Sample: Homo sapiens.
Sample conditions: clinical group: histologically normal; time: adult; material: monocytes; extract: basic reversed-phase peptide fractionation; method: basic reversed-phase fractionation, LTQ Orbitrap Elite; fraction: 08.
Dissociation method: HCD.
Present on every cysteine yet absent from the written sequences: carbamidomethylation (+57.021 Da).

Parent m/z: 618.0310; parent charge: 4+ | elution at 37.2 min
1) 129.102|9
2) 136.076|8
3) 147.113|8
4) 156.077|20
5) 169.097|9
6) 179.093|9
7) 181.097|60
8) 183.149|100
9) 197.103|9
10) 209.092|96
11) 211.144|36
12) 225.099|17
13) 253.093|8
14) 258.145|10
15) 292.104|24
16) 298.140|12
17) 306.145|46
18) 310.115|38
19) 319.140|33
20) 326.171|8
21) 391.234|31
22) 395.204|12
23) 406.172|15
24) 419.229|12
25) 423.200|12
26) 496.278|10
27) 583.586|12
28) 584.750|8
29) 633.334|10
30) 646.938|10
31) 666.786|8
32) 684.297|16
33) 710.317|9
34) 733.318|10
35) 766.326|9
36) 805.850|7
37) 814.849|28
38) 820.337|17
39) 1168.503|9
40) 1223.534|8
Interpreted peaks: 136.076 -> imm. Y, 169.097 -> int(PA), 181.097 -> a2, 183.149 -> int(PL-CO), 197.103 -> int(HS-CO), 209.092 -> b2, 211.144 -> int(PL), 225.099 -> int(HS), 253.093 -> int(DH), 298.140 -> int(PAE), 306.145 -> b3, 310.115 -> int(GDH), 319.140 -> y2, 391.234 -> a4, 406.172 -> y3, 419.229 -> b4, 423.200 -> int(LGDH), 496.278 -> int(PLLGD), 584.750 -> y11++, 633.334 -> int(PLLGDH), 684.297 -> y19+++, 766.326 -> y14++, 805.850 -> y15-H2O++, 814.849 -> y15++, 820.337 -> y7, 1168.503 -> y11
Best hit: [-17.0265]-QPPLLGDHPAEYGGPHGGYHSHY (confidence 90%)
Modified residues: cyclisation to pyroglutamate on the N-terminus | Calculated monoisotopic mass: 2468.0934 Da | Error: +0.6 ppm | Matched intensity: 81% | Source protein: Heterogeneous nuclear ribonucleoprotein L (HNRNPL, P14866) | Residues: 306-328 | Taxon: Homo sapiens | Precursor neutral mass: 2468.095 Da